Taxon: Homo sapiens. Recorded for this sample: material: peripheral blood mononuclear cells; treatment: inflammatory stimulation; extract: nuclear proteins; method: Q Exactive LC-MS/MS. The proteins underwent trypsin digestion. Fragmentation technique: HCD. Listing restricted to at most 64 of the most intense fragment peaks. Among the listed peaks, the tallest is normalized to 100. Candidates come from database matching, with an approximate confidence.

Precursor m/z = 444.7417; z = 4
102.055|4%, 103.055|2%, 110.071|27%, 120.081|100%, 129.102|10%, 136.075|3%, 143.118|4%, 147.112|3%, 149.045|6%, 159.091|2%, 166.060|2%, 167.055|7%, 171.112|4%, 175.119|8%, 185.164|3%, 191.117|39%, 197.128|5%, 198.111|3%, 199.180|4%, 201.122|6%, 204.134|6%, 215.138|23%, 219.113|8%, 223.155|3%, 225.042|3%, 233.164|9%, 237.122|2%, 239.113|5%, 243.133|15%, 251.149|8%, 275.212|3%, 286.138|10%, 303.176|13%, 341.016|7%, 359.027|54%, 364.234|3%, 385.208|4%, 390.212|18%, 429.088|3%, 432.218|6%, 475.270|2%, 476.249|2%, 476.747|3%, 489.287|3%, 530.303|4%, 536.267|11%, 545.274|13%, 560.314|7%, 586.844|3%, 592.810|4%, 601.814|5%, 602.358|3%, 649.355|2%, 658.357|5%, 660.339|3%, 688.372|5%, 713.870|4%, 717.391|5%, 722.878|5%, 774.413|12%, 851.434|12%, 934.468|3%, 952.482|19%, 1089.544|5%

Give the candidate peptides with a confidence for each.
1) AFLEILHTYQKEQR 0.99

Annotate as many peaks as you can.
175.119  y1
303.176  y2
432.218  y3
560.314  y4
688.372  y5
851.434  y6
952.482  y7
476.747  y7(2+)
1089.544  y8
545.274  y8(2+)
601.814  y9(2+)
658.357  y10(2+)
722.878  y11(2+)
390.212  y12(4+)
219.113  b2
934.468  y7-H2O
536.267  y8-H2O(2+)
592.810  y9-H2O(2+)
649.355  y10-H2O(2+)
713.870  y11-H2O(2+)
191.117  a2
215.138  internal LE-CO
223.155  internal LH-CO
239.113  internal HT
243.133  internal LE
251.149  internal LH
364.234  internal ILH
102.055  imm E
110.071  imm H
120.081  imm F
136.075  imm Y